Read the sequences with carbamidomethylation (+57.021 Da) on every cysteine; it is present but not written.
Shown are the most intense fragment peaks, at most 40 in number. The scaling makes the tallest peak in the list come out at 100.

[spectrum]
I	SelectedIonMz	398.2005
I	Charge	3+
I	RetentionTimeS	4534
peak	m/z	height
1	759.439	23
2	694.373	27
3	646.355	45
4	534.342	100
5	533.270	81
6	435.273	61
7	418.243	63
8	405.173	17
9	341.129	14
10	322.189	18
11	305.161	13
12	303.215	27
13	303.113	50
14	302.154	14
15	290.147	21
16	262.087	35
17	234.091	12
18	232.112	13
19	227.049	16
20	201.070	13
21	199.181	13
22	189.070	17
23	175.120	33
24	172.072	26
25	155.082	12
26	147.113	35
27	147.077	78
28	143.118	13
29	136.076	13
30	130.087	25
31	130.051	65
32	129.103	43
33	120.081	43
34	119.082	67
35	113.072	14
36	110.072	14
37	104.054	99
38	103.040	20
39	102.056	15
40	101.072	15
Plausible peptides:
1) MNGMLLN[Deamidated]DRK | 98%
Molecular formula: C48H85N15O16S2 | Monoisotopic mass: 1191.5740 Da | Intensity explained: 38% | Order not shown by the fragments: M1-G3
Peaks accounted for:
* 147.113 = y(1) +K
* 303.215 = y(2) +R
* 418.243 = y(3) +D
* 533.270 = y(4) +N[Deamidated]
* 646.355 = y(5) +L
* 759.439 = y(6) +L
* 303.113 = b(3) +MNG
* 129.103 = y(1)-H2O
* 130.087 = y(1)-NH3
* 302.154 = internal-GML
* 104.054 = imm M

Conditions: In terms of species, the sample is from Homo sapiens. The sample: material: colorectal tissue, microdissected cells (FFPE); clinical group: cancer. Digestion: trypsin. Dissociation method: HCD.